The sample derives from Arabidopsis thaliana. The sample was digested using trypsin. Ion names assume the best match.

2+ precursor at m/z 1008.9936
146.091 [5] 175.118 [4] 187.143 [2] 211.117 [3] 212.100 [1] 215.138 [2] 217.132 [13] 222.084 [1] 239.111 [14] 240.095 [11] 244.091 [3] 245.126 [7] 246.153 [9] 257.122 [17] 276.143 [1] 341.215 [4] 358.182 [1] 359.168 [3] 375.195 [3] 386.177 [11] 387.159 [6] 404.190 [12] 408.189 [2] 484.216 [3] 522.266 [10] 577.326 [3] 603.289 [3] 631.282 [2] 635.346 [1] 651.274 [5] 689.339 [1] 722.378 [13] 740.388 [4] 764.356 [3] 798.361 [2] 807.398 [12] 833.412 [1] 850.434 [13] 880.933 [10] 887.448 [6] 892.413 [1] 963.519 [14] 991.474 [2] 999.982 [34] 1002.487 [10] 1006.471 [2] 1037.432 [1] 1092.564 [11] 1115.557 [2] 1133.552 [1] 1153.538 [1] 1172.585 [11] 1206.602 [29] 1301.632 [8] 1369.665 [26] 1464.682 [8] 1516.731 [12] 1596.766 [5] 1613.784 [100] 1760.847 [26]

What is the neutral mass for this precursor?
Result 2015.973 Da; calc: (m/z − 1.00728) × 2.

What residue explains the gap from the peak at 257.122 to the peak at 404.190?
The residue matching the gap of 147.068 is phenylalanine (F), residue mass 147.068.

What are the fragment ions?
175.118 y1; 246.153 y2; 375.195 y3; 522.266 y4; 635.346 y5; 722.378 y6; 850.434 y7; 963.519 y8; 1092.564 y9; 1206.602 y10; 1369.665 y11; 1516.731 y12; 1613.784 y13; 807.398 y13(2+); 1760.847 y14; 880.933 y14(2+); 257.122 b2; 404.190 b3; 833.412 y7-NH3; 1596.766 y13-NH3; 239.111 b2-H2O; 240.095 b2-NH3; 386.177 b3-H2O; 387.159 b3-NH3; 484.216 b4-NH3; 631.282 b5-NH3; 1037.432 b8-NH3; 999.982 precursor-H2O(2+); 217.132 int. FP-CO; 244.091 int. NE; 245.126 int. FP; 408.189 int. PFY; 651.274 int. PFYNE; 764.356 int. PFYNEI

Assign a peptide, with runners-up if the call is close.
- QQFPFYNEIQSIFEAR (confidence 0.99)

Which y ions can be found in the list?
y1, y2, y3, y4, y5, y6, y7, y8, y9, y10, y11, y12, y13 and y14.